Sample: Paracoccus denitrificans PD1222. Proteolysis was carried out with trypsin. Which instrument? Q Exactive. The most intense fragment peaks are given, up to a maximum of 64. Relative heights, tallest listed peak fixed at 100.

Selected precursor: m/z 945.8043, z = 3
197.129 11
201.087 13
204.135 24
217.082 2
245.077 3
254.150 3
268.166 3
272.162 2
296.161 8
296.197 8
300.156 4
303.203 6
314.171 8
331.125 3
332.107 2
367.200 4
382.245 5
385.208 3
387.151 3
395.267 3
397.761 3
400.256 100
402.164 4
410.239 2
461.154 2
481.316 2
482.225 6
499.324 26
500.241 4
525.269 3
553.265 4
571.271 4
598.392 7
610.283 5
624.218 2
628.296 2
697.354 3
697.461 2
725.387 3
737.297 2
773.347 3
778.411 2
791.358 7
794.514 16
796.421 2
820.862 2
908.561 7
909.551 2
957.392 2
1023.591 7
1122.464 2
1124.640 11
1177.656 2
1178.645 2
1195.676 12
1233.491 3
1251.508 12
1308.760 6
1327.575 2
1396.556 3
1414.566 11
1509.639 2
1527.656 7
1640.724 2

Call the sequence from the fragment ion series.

The precursor's neutral mass is 2834.391 Da, given m/z 945.8043 and charge 3+.

The y ions, taken from the C-terminus, build up from water plus a proton (19.018):
y2 204.135: +185.117 = a gap (could be G + K, in either order)
y3 303.203: +99.068 = V
y4 400.256: +97.053 = P
y5 499.324: +99.068 = V
y6 598.392: +99.068 = V
y7 697.461: +99.069 = V
y8 794.514: +97.053 = P
y9 908.561: +114.047 = N
y10 1023.591: +115.030 = D
y11 1124.640: +101.049 = T
y12 1195.676: +71.036 = A
y13 1308.760: +113.084 = L/I
Between the last y ion and the whole peptide (MH+): 1526.64 = a gap of unknown composition

From a start of one proton (1.007), the b ions read from the N-terminal end:
b2 201.087: +200.080 = a gap (could be A + E, in either order)
b3 314.171: +113.084 = L/I
b4 385.208: +71.037 = A
b5 500.241: +115.033 = D
b6 571.271: +71.030 = A
b7 628.296: +57.025 = G
b8 791.358: +163.062 = Y
b ion 1122.464: +331.106 = a gap of unknown composition
b ion 1251.508: +129.044 = E
b ion 1414.566: +163.058 = Y
b ion 1527.656: +113.090 = L/I
b ion 1640.724: +113.068 = L/I

From these steps alone: <200.080>LADAGY<331.106>EYLLATDNPVVVPV<185.117>. I and L are not distinguished.

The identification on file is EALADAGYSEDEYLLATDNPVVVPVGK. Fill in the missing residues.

EA weighs 200.080, for the gap of 200.080.
SED weighs 331.102, for the gap of 331.106.
GK weighs 185.116, for the gap of 185.117.
Whole peptide: calculated 2834.386 Da, measured 2834.391.

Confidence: 99%
Labelled peaks: 197.129 = PV internal; 201.087 = b2; 204.135 = y2; 217.082 = SE internal; 245.077 = ED internal; 254.150 = PVG internal; 296.161 = b3-H2O; 296.197 = PVV internal; 300.156 = LAD internal; 303.203 = y3; 314.171 = b3; 331.125 = TDN internal; 332.107 = SED internal; 367.200 = b4-H2O; 382.245 = y4-H2O; 385.208 = b4; 395.267 = PVVV internal; 397.761 = y8 2+; 400.256 = y4; 402.164 = ATDN internal; 410.239 = NPVV internal; 461.154 = SEDE internal; 482.225 = b5-H2O; 499.324 = y5; 500.241 = b5; 553.265 = b6-H2O; 571.271 = b6; 598.392 = y6; 610.283 = b7-H2O; 628.296 = b7; 697.461 = y7; 773.347 = b8-H2O; 791.358 = b8; 794.514 = y8; 908.561 = y9; 1023.591 = y10; 1122.464 = b11; 1124.640 = y11; 1177.656 = y12-H2O; 1178.645 = y12-NH3; 1195.676 = y12; 1233.491 = b12-H2O; 1251.508 = b12; 1308.760 = y13; 1396.556 = b13-H2O; 1414.566 = b13; 1509.639 = b14-H2O; 1527.656 = b14; 1640.724 = b15